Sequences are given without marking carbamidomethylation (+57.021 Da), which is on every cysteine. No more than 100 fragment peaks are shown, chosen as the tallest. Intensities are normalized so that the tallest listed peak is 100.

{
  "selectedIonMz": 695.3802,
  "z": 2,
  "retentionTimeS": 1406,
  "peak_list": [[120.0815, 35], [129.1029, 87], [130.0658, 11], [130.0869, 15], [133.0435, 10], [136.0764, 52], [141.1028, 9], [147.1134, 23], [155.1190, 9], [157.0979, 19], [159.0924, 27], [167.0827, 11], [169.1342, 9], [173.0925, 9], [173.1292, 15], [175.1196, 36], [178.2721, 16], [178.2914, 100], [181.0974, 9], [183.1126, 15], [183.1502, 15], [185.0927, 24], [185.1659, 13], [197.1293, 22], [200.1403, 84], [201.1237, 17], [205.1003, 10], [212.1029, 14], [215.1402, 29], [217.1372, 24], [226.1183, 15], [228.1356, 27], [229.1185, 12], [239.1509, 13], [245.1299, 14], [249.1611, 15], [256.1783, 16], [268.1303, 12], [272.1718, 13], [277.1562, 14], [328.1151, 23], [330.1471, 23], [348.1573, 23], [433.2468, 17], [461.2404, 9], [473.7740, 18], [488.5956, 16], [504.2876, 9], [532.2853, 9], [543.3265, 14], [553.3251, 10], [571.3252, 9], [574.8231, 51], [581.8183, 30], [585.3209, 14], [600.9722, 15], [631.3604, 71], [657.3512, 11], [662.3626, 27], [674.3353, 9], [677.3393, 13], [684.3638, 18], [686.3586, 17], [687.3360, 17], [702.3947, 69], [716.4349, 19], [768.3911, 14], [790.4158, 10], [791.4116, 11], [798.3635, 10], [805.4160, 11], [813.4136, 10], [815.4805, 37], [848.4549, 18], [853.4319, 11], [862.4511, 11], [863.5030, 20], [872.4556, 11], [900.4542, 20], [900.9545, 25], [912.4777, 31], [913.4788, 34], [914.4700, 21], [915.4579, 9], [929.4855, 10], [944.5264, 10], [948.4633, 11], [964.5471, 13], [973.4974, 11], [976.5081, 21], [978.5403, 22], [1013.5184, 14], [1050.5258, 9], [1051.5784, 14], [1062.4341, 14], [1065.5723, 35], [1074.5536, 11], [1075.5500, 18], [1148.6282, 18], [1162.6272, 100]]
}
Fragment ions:
- 175.1196: y1
- 272.1718: y2
- 631.3604: y5
- 702.3947: y6
- 815.4805: y7
- 978.5403: y8
- 1065.5723: y9
- 1162.6272: y10
- 581.8183: y10++
- 228.1356: b2
- 200.1403: a2
- 330.1471: int. PSY-H2O
- 348.1573: int. PSY
- 461.2404: int. IPSY
- 136.0764: imm Y
Suggested sequence: NIPSYIAPYVPR [99%]
Elemental formula: C66H100N16O17
Calculated monoisotopic mass: 1388.7452 Da
Share of listed intensity explained: 30%
Cleavages seen: 8 of 11
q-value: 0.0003
Protein match: Alpha-N-acetylgalactosaminide alpha-2,6-sialyltransferase 2 (St6galnac2, C0J8I2)
Organism: Mus musculus

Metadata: Sample from Mus musculus. The study asks how the NMD endonuclease SMG6 acts in male germ cells and whether it links to the chromatoid body and the piRNA pathway. Testis lysates from adult mice were immunoprecipitated with anti-SMG6, anti-SMG7 or rabbit IgG control, and the bound proteins were identified by mass spectrometry. Adult mouse testis lysate in nondenaturing buffer; IP with anti-SMG6, anti-SMG7 or rabbit IgG on Dynabeads Protein G; washed; nanoLC (C18, 30 min gradient) Orbitrap MS with HCD data-dependent acquisition. Conditions of this sample: material: chromatoid body from testis; genotype: control (Smg6 floxed, Ngn3-Cre negative); extract: DDX4 immunoprecipitation (chromatoid body isolation). Proteins were digested with trypsin. Acquisition: HCD on LTQ Orbitrap Elite.